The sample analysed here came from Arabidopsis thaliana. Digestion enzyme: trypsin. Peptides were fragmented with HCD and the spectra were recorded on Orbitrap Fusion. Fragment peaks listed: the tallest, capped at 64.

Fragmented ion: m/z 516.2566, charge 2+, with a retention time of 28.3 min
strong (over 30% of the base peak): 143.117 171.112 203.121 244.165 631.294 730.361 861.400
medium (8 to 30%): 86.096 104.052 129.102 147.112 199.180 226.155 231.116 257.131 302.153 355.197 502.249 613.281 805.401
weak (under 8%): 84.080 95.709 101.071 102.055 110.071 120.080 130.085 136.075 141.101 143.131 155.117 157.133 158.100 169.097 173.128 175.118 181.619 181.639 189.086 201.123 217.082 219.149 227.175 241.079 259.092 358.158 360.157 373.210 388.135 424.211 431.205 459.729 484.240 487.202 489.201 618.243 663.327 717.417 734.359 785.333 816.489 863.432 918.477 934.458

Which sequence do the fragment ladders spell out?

Precursor neutral mass is 1030.499 Da (m/z 516.2566, charge state 2+).

y series (read from the C-terminus; start 19.018, water plus a proton):
y1 147.112: +128.094 = K
y2 244.165: +97.053 = P
y3 373.210: +129.045 = E
y4 502.249: +129.039 = E
y5 631.294: +129.045 = E
y6 730.361: +99.067 = V
y7 861.400: +131.039 = M
Remainder from the last y ion to MH+: 170.11 = a gap, perhaps A + V, or G + L/I

b-ion ladder, read starting at the N-terminus, from a single proton (1.007):
b2 171.112: +170.105 = a gap, perhaps A + V, or G + L/I
b3 302.153: +131.041 = M

Result: [170.105]MVEEEPK, incomplete where a mass is shown.

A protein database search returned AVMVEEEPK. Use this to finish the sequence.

The gap of 170.105 is AV, calculated 170.106.
Calculated mass 1030.500 Da; observed 1030.499 Da.

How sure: very high
Identified fragments: 84.080 Imm-K-NH3, 102.055 Imm-E, 104.052 Imm-M, 129.102 y(1)-H2O, 130.085 y(1)-NH3, 143.117 a(2), 147.112 y(1), 171.112 b(2), 203.121 internal VM-CO, 226.155 y(2)-H2O, 231.116 internal VM, 241.079 internal EE-H2O, 244.165 y(2), 259.092 internal EE, 302.153 b(3), 355.197 y(3)-H2O, 358.158 internal VEE, 360.157 internal MVE, 373.210 y(3), 388.135 internal EEE, 431.205 y(7)(2+), 484.240 y(4)-H2O, 487.202 internal VEEE, 489.201 internal MVEE, 502.249 y(4), 613.281 y(5)-H2O, 631.294 y(5), 730.361 y(6), 861.400 y(7)